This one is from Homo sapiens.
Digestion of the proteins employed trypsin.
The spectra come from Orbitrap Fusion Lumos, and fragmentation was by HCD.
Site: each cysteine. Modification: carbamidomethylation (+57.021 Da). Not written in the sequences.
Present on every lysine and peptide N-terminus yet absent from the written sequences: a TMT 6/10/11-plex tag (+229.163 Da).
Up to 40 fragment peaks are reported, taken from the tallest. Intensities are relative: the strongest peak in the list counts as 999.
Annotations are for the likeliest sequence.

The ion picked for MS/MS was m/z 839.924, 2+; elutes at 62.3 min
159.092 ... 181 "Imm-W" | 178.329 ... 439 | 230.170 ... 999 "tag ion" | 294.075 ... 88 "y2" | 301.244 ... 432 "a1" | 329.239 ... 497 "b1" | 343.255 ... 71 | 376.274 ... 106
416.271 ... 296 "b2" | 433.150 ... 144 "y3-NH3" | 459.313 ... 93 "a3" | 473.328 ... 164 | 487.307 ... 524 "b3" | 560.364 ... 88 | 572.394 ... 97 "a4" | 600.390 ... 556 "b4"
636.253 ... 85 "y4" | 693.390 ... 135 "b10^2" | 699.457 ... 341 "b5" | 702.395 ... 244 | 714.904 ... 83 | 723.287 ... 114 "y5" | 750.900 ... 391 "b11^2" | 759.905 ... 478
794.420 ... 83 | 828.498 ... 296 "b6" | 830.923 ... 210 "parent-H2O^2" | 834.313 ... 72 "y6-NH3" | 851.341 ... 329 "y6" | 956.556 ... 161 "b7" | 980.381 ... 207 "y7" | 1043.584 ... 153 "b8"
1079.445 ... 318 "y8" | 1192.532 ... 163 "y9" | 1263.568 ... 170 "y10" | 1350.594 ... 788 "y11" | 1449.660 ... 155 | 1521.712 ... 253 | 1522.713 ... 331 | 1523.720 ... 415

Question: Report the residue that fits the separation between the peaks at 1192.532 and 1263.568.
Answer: A gap of 71.036 fits alanine (A), residue mass 71.037.

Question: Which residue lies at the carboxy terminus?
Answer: The residue is cysteine (C).

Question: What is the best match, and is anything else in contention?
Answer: VSAIVEQSWRDC
Confidence: 0.99

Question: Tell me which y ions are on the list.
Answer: y2, y4, y5, y6, y7, y8, y9, y10 and y11.

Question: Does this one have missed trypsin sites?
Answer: Yes; the enzyme missed 1, after R10.

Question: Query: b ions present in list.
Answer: b1, b2, b3, b4, b5, b6, b7, b8, b10 and b11.

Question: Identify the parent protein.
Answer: Ubiquitin-conjugating enzyme E2 A (UBE2A, P49459), residues 141 to 152.